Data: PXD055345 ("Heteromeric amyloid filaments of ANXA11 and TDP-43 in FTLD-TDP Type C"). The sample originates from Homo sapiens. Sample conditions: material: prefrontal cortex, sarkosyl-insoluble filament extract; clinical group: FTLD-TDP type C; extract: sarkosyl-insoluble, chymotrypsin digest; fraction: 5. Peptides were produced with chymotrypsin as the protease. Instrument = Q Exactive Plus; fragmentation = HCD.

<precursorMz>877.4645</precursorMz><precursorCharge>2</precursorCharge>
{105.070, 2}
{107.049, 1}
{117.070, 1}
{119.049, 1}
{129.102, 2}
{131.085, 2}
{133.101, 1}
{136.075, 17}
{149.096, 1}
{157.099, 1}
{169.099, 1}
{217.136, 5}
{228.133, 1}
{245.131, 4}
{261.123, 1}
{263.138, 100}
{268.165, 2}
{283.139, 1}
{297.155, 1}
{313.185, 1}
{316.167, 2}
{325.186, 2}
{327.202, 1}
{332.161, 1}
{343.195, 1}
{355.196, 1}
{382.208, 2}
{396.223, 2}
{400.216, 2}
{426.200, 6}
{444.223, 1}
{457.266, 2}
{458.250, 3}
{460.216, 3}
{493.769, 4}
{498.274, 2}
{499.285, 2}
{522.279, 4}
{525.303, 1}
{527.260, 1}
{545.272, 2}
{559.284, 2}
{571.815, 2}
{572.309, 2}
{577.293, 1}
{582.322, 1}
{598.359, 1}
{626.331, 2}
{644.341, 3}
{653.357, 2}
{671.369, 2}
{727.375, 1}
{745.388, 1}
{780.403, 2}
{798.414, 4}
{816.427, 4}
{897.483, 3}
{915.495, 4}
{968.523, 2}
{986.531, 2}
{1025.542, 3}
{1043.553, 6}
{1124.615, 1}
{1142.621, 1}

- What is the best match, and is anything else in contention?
  MIAQTVTAVAGVVSYPF
Match confidence: 99%

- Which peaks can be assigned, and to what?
  136.08 (Imm-Y), 217.14 (a2+), 228.13 (int(VAG)), 245.13 (b2+), 261.12 (int(YP)), 263.14 (y2+), 313.19 (int(IAQ)), 316.17 (b3+), 327.20 (int(VAGV)), 343.20 (int(TAVA)), 400.22 (int(AQTV)), 426.20 (y3+), 444.22 (b4+), 527.26 (b5-H2O+), 545.27 (b5+), 626.33 (b6-H2O+), 644.34 (b6+), 727.38 (b7-H2O+), 745.39 (b7+), 798.41 (b8-H2O+), 816.43 (b8+), 897.48 (b9-H2O+), 915.50 (b9+), 968.52 (b10-H2O+), 986.53 (b10+), 1025.54 (b11-H2O+), 1043.55 (b11+), 1124.62 (b12-H2O+), 1142.62 (b12+)

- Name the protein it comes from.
  ADP/ATP translocase 3 (SLC25A6, P12236), residues 215 to 231.

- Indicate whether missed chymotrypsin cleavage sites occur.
  Zero.

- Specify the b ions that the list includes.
  b2, b3, b4, b5, b6, b7, b8, b9, b10, b11 and b12.